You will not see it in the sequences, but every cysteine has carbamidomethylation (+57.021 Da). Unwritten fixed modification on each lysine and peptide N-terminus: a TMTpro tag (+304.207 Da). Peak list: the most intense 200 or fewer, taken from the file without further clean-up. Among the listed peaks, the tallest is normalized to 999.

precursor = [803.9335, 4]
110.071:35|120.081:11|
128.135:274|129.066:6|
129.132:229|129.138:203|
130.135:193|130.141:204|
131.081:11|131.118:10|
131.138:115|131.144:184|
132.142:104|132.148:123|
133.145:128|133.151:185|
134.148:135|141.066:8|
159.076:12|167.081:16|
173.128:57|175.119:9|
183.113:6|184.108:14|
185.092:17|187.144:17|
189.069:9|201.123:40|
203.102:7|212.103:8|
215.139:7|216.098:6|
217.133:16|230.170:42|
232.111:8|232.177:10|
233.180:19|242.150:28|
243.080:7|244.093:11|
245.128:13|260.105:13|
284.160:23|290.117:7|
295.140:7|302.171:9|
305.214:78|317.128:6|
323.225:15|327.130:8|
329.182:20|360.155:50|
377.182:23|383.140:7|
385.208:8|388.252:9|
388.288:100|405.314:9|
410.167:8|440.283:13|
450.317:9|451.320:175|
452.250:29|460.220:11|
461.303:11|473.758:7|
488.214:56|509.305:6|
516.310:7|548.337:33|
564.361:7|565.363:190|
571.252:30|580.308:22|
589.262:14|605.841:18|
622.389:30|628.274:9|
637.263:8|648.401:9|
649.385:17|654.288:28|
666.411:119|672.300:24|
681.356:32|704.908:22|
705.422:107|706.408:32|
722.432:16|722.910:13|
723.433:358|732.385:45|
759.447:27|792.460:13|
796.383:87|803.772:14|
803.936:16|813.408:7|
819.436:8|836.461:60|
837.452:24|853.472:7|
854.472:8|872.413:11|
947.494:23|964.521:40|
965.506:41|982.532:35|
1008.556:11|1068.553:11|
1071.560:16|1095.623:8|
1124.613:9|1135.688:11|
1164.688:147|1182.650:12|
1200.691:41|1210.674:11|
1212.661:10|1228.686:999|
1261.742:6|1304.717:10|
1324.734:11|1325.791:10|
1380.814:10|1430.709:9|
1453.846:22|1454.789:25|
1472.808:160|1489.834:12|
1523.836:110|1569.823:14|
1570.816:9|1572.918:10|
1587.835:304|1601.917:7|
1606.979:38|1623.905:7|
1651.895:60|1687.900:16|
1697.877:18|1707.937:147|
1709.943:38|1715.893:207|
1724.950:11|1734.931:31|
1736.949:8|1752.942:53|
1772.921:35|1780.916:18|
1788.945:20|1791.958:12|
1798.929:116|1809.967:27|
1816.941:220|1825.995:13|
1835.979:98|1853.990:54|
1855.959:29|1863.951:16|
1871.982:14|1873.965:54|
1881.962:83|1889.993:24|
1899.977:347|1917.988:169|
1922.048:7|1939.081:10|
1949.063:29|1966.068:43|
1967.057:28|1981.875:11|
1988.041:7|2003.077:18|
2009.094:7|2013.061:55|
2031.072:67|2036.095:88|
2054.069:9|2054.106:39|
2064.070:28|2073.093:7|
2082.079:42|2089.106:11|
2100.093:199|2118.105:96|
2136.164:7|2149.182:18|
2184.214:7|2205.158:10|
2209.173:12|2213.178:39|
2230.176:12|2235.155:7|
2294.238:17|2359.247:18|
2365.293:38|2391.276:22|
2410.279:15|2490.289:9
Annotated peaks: y(1) 451.320; y(2) 565.363; y(3) 666.411; y(4) 723.433; y(5) 854.472; y(6) 982.532; y(7) 1095.623; y(8) 1182.650; b(1) 452.250; b(2) 580.308; b(3) 681.356; b(4) 796.383; b(5) 1228.686; b(7) 1472.808; b(8) 1587.835; b(9) 1715.893; b(10) 1816.941; b(11) 1917.988; b(12) 2031.072; b(13) 2118.105; b(15) 2359.247; b(16) 2490.289; y(2)-NH3 548.337; y(3)-H2O 648.401; y(3)-NH3 649.385; y(4)-H2O 705.422; y(4)-NH3 706.408; y(5)-H2O 836.461; y(5)-NH3 837.452; y(6)-H2O 964.521; y(6)-NH3 965.506; b(2)-CH4SO 516.310; b(4)-CH4SO 732.385; b(5)-CH4SO 1164.688; b(5)-H2O 1210.674; b(5)-H2O²⁺ 605.841; b(6)-CH4SO 1261.742; b(7)-H2O 1454.789; b(8)-CH4SO 1523.836; b(8)-H2O 1569.823; b(9)-CH4SO 1651.895; b(9)-H2O 1697.877; b(10)-CH4SO 1752.942; b(10)-H2O 1798.929; b(11)-CH4SO 1853.990; b(11)-H2O 1899.977; b(12)-H2O 2013.061; b(13)-CH4SO 2054.106; b(13)-H2O 2100.093; b(14)-H2O 2213.178; a(5) 1200.691; a(9) 1687.900; a(10) 1788.945; a(11) 1889.993; a(12) 2003.077; p⁴⁺ 803.936; internal GT-CO 131.081; internal GT-H2O 141.066; internal GT 159.076; internal IS-CO 173.128; internal IS-H2O 183.113; internal TT-H2O 185.092; internal TI-CO 187.144; internal MG 189.069; internal IS 201.123; internal TT 203.102; internal TI 215.139; internal TN 216.098; internal PF-CO 217.133; internal QM-CO 232.111; internal LQ 242.150; internal DQ 244.093; internal PF 245.128; internal QM 260.105; internal TIS-H2O 284.160; internal MGT 290.117; internal TIS 302.171; internal QMG 317.128; internal SLQ 329.182; internal PFD 360.155; internal SLQM 460.220; internal PFDQ 488.214; internal PFDQT 589.262; internal DKPF 792.460; imm. F 120.081; cleaved tag 305.214; tag reporter 128.135; tag reporter 129.132; tag reporter 129.138; tag reporter 130.135; tag reporter 130.141; tag reporter 131.138; tag reporter 131.144; tag reporter 132.142; tag reporter 132.148; tag reporter 133.145; tag reporter 133.151; tag reporter 134.148; b(8)-H2O iso1 1570.816
Ranking: {"M(ox)QTDKPFDQTTISLQMGTNK": "99%"}
Modifications: oxidation on M1
Calculated monoisotopic mass: 3211.7039 Da
Share of listed intensity explained: 79%
Cleavages seen: 18 of 19
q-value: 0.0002
Precursor neutral mass: 3211.705 Da
Residues whose order the peaks leave open: P6-F7

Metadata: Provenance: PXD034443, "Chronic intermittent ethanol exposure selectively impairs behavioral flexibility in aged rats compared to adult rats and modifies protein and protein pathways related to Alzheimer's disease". Sample: Rattus norvegicus. The enzyme used for digestion was trypsin. What were the spectra measured on? Q Exactive HF.